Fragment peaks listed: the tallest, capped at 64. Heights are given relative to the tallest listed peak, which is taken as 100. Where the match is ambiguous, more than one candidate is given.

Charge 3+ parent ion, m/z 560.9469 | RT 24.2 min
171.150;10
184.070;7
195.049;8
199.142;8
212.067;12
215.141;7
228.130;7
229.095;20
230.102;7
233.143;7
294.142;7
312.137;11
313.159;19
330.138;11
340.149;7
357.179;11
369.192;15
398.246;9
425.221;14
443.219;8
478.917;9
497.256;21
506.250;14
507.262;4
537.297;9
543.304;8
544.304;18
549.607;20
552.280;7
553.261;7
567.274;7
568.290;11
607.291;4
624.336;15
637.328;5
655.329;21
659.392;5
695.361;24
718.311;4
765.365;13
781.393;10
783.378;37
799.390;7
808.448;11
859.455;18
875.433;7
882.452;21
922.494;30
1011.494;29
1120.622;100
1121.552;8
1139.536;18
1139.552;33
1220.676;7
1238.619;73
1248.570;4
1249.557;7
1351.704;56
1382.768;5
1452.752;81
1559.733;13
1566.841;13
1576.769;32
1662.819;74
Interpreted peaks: 369.19 y3, 497.26 y4, 568.29 y5, 655.33 y6, 783.38 y7, 882.45 y8, 1011.49 y9, 506.25 y9(2+), 1139.55 y10, 1238.62 y11, 1351.70 y12, 1452.75 y13, 229.10 b2, 330.14 b3, 443.22 b4, 799.39 b7, 765.37 y7-18, 1121.55 y10-18, 212.07 b2-17, 781.39 b7-18, 215.14 internal-TL, 228.13 internal-VQ, 357.18 internal-VQE, 230.10 b2 M+1
Best hit: NNTLVQEVQSAQHGR
ID confidence: 0.99
Modified residues: none
Theoretical neutral mass: 1679.8339 Da
Intensity explained: 47%
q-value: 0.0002
Precursor neutral mass: 1679.819 Da
Stretches of unproven order: H13-R15
Likely interfering peptide: VVNIASYQVK (2+, m/z 560.82): 199.14 b2, 537.30 y4, 624.34 y5, 695.36 y6, 808.45 y7, 922.49 y8

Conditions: The sample derives from Klebsiella pneumoniae subsp. pneumoniae KP5-1. The peptides come from proteins digested with trypsin. Measurements were performed with TripleTOF 5600 as the instrument.